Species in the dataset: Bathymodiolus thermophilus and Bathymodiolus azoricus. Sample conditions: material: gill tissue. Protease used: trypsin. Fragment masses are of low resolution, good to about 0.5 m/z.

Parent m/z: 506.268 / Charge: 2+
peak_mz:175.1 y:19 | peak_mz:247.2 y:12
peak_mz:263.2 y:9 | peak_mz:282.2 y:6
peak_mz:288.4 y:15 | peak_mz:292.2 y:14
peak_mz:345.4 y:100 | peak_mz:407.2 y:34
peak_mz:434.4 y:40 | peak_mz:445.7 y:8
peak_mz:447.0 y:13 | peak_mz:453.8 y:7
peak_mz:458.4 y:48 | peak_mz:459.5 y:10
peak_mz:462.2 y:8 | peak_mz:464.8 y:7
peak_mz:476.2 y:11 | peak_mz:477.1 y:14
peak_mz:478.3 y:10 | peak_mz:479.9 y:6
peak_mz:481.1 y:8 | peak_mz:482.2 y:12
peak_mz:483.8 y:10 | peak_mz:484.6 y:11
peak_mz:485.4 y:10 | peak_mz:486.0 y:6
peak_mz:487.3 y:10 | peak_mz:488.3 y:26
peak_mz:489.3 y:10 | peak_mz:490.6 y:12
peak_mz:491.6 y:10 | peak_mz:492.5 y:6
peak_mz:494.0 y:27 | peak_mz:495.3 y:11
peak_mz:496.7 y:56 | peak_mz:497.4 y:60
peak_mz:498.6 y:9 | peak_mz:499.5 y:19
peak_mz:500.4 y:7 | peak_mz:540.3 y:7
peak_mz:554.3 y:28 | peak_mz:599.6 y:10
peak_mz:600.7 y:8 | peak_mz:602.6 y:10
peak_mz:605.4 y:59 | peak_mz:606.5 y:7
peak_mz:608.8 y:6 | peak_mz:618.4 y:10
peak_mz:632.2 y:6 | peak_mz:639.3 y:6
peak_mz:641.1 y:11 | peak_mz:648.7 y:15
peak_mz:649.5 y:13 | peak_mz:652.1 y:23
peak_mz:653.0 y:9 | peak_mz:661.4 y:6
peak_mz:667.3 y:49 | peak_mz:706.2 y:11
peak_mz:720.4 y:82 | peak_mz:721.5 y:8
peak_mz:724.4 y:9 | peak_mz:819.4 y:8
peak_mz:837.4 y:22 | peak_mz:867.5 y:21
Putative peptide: SGFDFLGIR
Estimated probability: 0.99
Molecular formula: C47H70N12O13 | Theoretical neutral mass: 1010.5185 Da | Intensity explained: 55% | Backbone bonds with an ion: 7 of 8 | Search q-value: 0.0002 | Neutral mass: 1010.521 Da | Residues the ladder does not order: S1-G2
Ion assignments: 175.1 y1 | 345.4 y3 | 458.4 y4 | 605.4 y5 | 720.4 y6 | 867.5 y7 | 434.4 y7^2+ | 292.2 b3 | 407.2 b4 | 554.3 b5 | 667.3 b6 | 724.4 b7 | 837.4 b8 | 453.8 y8-18^2+ | 819.4 b8-18 | 639.3 a6 | 497.4 p-18^2+ | 459.5 y4 isotope | 606.5 y5 isotope | 721.5 y6 isotope